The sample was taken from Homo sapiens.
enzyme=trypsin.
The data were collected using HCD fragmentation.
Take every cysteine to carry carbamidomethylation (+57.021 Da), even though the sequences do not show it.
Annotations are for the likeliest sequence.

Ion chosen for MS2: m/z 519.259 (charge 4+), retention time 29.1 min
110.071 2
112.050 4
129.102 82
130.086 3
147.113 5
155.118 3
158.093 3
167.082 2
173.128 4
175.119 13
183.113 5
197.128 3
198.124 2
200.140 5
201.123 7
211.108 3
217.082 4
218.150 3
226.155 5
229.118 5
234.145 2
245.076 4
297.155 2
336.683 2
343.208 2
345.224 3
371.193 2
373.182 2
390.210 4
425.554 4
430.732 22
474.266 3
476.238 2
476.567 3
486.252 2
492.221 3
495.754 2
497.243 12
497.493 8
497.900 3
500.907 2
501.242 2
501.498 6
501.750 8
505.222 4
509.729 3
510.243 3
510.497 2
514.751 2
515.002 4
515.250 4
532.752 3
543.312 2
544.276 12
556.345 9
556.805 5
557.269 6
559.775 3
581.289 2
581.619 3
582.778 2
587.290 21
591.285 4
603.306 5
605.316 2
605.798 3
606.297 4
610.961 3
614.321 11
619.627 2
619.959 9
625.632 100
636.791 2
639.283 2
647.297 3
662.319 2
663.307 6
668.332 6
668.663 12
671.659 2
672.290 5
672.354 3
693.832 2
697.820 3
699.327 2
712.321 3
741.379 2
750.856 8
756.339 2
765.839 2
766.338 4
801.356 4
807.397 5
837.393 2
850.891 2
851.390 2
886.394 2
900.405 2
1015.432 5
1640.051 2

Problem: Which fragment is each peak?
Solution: y1 +R at 175.12; y3 +AV at 345.22; y4 +E at 474.27; y5 +E at 603.31; y7^2 +TR at 430.73; y9^2 +EE at 559.78; y10^3 +R at 425.55; y13^3 +LNE at 544.28; y14^3 +E at 587.29; y15^3 +D at 625.63; y16^3 +K at 668.33; y16^4 at 501.50; b2 +AK at 200.14; y1-NH3 at 158.09; y8-H2O^2 at 486.25; y11-NH3^2 at 693.83; y12-NH3^2 at 750.86; y13-NH3^2 at 807.40; b2-NH3 at 183.11; b3-H2O at 297.16; precursor-NH3^4 at 515.00; y16^4 iso1 at 501.75; precursor-NH3^4 iso1 at 515.25; y16^3 iso1 at 668.66

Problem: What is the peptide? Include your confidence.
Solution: AKDELNEREETREEAVR, probability 0.99